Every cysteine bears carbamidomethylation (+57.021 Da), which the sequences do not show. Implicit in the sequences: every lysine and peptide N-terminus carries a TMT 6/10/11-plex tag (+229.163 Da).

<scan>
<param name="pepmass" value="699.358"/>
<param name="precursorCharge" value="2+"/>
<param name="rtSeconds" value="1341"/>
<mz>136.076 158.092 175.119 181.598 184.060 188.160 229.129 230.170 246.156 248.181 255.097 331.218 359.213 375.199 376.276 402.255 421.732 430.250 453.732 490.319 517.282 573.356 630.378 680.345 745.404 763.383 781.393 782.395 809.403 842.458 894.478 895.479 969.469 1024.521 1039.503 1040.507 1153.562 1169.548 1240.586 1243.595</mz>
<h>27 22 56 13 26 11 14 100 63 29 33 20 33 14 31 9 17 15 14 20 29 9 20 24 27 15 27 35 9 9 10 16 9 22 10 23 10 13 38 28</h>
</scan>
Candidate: EASYTLEEAR (secure)
Mods: only the fixed ones | Intensity explained: 52% | Cleavages seen: 9 of 9 | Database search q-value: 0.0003 | Residues the ladder does not order: none
Peak labels:
* 175.119 = y1
* 246.156 = y2
* 375.199 = y3
* 1039.503 = y9
* 359.213 = b1
* 430.250 = b2
* 517.282 = b3
* 680.345 = b4
* 781.393 = b5
* 894.478 = b6
* 158.092 = y1-NH3
* 229.129 = y2-NH3
* 763.383 = b5-H2O
* 331.218 = a1
* 402.255 = a2
* 136.076 = imm Y
* 230.170 = whole tag

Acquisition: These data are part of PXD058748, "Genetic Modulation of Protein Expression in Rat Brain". Species: Rattus norvegicus. Recorded for this sample: material: whole brain. Digestion was done with trypsin. Measured on Orbitrap Fusion (HCD).